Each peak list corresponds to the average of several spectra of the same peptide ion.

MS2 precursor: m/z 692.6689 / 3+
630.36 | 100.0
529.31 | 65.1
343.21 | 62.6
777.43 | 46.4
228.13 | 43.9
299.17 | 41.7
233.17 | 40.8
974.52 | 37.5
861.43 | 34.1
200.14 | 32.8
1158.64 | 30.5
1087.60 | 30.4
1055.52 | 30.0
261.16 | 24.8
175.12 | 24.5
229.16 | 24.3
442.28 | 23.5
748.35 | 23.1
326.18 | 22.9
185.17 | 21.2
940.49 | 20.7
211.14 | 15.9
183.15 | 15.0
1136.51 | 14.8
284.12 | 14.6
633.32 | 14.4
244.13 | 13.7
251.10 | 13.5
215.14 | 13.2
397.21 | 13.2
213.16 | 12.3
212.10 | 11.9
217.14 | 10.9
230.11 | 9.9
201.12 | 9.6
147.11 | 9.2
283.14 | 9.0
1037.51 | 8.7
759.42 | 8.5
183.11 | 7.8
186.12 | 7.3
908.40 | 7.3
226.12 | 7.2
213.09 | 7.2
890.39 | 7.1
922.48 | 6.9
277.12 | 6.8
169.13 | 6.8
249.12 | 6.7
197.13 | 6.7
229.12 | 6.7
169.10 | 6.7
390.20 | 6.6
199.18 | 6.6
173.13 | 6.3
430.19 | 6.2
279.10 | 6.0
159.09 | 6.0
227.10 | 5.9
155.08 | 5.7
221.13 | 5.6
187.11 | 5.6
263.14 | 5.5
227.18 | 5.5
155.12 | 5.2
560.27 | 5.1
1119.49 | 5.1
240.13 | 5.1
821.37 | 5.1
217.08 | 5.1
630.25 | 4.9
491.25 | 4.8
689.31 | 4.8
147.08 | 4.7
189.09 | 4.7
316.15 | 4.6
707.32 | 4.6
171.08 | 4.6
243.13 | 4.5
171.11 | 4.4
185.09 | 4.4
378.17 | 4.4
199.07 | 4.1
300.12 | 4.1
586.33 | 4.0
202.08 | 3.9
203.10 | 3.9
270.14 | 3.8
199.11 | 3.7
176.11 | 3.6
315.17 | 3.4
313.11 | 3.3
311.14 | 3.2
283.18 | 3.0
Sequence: LFETSENSLDYFTSVPAR 0.99
Mods: none | Molecular formula: C93H138N22O32
Peaks accounted for: 630.36 (y6) | 529.31 (y5) | 343.21 (y3) | 777.43 (y7) | 233.17 (a2) | 1055.52 (y9) | 261.16 (b2) | 175.12 (y1) | 442.28 (y4) | 326.18 (y3-NH3) | 940.49 (y8) | 1136.51 (b10) | 251.10 (internal DY-CO) | 201.12 (internal SL) | 283.14 (internal YF-CO) | 1037.51 (y9-H2O) | 759.42 (y7-H2O) | 183.11 (internal SL-H2O) | 908.40 (b8) | 890.39 (b8-H2O) | 922.48 (y8-H2O) | 277.12 (internal FE) | 169.13 (internal VP-CO) | 249.12 (internal FT) | 197.13 (internal VP) | 229.12 (internal LD) | 169.10 (internal PA) | 390.20 (b3) | 173.13 (internal SL-CO) | 430.19 (internal NSLD) | 279.10 (internal DY) | 221.13 (internal FT-CO) | 187.11 (internal SV) | 560.27 (b5-H2O) | 1119.49 (b10-NH3) | 821.37 (b7) | 217.08 (internal SE) | 491.25 (b4) | 689.31 (b6-H2O) | 189.09 (internal TS) | 316.15 (internal SLD) | 707.32 (b6) | 171.08 (internal TS-H2O) | 378.17 (internal FET) | 199.07 (internal SE-H2O) | 202.08 (internal NS) | 315.17 (internal NSL) | 311.14 (internal YF)

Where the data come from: The sample was prepared from Escherichia coli. Fragmentation was done with HCD.